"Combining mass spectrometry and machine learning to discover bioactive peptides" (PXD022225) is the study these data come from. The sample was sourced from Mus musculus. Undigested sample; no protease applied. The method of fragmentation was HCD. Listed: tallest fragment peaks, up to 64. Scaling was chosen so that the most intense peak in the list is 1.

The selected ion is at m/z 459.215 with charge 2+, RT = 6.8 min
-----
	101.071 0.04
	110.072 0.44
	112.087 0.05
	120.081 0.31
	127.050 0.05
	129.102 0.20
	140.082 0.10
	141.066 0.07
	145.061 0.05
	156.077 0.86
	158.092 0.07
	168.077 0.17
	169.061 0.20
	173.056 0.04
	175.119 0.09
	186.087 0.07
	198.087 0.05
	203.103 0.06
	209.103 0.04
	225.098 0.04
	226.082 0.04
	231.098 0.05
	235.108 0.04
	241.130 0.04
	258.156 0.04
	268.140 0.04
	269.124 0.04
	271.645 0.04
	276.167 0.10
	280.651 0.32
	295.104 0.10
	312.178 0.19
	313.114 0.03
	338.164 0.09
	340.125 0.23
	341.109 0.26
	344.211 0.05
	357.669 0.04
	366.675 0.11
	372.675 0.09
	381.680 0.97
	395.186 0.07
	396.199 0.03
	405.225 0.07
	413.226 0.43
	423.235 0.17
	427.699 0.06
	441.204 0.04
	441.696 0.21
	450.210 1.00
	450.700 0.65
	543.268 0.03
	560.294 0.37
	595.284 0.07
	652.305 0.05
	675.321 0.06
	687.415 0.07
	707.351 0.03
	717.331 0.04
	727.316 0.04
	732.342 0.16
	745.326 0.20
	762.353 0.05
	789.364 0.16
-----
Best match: QGGDFTRH, very strong
Modifications: none
Formula: C38H56N14O13
Calculated monoisotopic mass: 916.4151 Da
Share of listed intensity explained: 81%
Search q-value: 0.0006
Observed mass: 916.415 Da
Ions assigned: 156.077 y1 | 312.178 y2 | 413.226 y3 | 560.294 y4 | 280.651 y4 2+ | 675.321 y5 | 338.164 y5 2+ | 732.342 y6 | 366.675 y6 2+ | 789.364 y7 | 395.186 y7 2+ | 186.087 b2 | 762.353 b7 | 381.680 b7 2+ | 396.199 y3-NH3 | 543.268 y4-NH3 | 271.645 y4-H2O 2+ | 357.669 y6-H2O 2+ | 168.077 b2-H2O | 169.061 b2-NH3 | 225.098 b3-H2O | 226.082 b3-NH3 | 340.125 b4-H2O | 341.109 b4-NH3 | 745.326 b7-NH3 | 372.675 b7-H2O 2+ | 101.071 a1 | 158.092 a2 | 450.210 precursor-H2O 2+ | 450.700 precursor-NH3 2+ | 145.061 internal GD-CO | 173.056 internal GD | 258.156 internal TR | 405.225 internal FTR | 110.072 immonium H | 112.087 immonium R-NH3 | 120.081 immonium F